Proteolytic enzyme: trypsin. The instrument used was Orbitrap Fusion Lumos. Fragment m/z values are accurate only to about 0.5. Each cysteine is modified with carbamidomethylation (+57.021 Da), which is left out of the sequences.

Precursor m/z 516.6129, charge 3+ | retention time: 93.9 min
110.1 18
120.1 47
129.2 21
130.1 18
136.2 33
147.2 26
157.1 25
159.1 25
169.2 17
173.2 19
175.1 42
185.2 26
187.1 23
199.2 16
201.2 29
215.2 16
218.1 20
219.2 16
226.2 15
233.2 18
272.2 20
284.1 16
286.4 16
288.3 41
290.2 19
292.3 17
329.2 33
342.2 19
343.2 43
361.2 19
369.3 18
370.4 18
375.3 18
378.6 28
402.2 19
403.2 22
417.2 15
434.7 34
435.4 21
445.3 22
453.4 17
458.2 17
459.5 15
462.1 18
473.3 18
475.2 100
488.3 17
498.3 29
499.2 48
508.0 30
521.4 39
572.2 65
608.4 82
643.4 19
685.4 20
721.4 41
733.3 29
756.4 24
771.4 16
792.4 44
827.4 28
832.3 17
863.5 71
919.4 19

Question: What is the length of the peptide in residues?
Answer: 15 residues.

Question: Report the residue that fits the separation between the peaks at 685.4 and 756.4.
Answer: A gap of 71.0 fits alanine (A), residue mass 71.0.

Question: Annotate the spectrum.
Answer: 147.2 -> y1 | 218.1 -> y2 | 159.1 -> y3²⁺ | 521.4 -> y5 | 608.4 -> y6 | 721.4 -> y7 | 792.4 -> y8 | 863.5 -> y9 | 475.2 -> b4 | 572.2 -> b5 | 685.4 -> b6 | 756.4 -> b7 | 378.6 -> b7²⁺ | 827.4 -> b8 | 458.2 -> b4-NH3 | 361.2 -> b3 or y7²⁺ | 120.1 -> immonium F

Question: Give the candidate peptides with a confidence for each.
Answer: M(ox)NVNPLAALSGFVAK
Conf.: 0.99
Other contenders: none found

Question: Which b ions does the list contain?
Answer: b4, b5, b6, b7 and b8.

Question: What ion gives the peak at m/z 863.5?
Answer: The peak at m/z 863.5 belongs to y9, i.e. the last 9 residues (AALSGFVAK), charge 1+.

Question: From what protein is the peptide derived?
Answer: Uncharacterized protein (SPN3US_0214, G5DEV7), residues 1 to 15.